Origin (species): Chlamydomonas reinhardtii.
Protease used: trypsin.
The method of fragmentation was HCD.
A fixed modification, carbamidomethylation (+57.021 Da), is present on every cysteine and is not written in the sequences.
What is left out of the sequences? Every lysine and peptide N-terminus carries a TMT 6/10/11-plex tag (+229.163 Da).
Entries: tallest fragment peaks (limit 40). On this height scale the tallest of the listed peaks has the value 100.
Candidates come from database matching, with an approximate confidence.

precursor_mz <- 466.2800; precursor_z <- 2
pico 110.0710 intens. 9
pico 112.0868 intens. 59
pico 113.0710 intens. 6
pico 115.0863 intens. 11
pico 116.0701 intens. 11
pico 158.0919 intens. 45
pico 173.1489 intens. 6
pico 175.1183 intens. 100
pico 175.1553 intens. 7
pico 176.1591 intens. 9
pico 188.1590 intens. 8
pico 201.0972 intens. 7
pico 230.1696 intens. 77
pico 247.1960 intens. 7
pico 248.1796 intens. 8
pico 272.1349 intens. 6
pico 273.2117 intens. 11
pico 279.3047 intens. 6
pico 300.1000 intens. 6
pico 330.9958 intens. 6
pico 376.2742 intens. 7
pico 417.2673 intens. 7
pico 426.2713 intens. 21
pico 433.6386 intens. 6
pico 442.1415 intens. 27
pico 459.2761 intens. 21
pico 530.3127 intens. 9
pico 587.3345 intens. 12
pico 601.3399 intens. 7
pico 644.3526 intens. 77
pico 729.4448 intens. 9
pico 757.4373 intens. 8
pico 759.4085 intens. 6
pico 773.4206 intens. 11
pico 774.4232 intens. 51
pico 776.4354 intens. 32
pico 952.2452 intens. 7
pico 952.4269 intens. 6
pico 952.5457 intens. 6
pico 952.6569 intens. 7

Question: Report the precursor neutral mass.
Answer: The expression (m/z − 1.00728) × 2 evaluates to 930.545 Da.

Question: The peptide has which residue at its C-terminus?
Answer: That is arginine (R).

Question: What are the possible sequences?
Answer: TQAGGLR (95%)

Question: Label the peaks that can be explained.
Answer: 112.0868: Imm-R-NH3; 158.0919: y(1)-NH3; 175.1183: y(1); 230.1696: whole tag; 459.2761: b(2); 530.3127: b(3); 587.3345: b(4); 601.3399: y(6); 644.3526: b(5); 729.4448: a(6); 757.4373: b(6)

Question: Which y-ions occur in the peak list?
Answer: y1 and y6.

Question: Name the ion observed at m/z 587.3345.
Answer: The ion b(4) accounts for m/z 587.3345: the first 4 residues (TQAG), charge 1+.

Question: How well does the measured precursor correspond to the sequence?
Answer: That is an error of +0.5 ppm, since the calculated m/z is 466.2798.